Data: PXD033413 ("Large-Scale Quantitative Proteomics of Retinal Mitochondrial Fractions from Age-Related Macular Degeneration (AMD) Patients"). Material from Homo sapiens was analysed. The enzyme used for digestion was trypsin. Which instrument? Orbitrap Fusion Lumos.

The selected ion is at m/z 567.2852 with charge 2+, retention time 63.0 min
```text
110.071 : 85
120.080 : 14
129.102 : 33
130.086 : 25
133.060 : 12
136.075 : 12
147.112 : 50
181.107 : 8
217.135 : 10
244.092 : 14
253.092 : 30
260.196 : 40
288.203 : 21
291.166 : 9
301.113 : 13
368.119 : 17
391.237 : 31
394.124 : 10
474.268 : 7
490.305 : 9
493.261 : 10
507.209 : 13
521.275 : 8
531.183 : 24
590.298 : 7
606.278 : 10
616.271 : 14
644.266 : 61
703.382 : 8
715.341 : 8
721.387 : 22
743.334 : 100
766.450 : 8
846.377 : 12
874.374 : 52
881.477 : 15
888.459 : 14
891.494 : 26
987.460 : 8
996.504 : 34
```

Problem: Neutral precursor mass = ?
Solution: Neutral mass = 2 × (m/z − 1.00728) = 1132.556 Da.

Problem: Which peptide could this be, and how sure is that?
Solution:
1. HDDYLVMLK, probability 99%

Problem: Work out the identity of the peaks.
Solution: y1+ 147.112; y2+ 260.196; y3+ 391.237; y4+ 490.305; y6+ 766.450; y7+ 881.477; y8+ 996.504; b2+ 253.092; b3+ 368.119; b4+ 531.183; b5+ 644.266; b6+ 743.334; b7+ 874.374; b8+ 987.460; y1-H2O+ 129.102; y1-NH3+ 130.086; a5+ 616.271; a6+ 715.341; a7+ 846.377; int DDY 394.124; int DDYL 507.209; imm(H) 110.071; imm(Y) 136.075
Likely also present: DQGLSIMVSGK [z=2] - b2+ 244.092; y3+ 291.166; b3+ 301.113; y5+ 521.275; y7+ 721.387; y9+ 891.494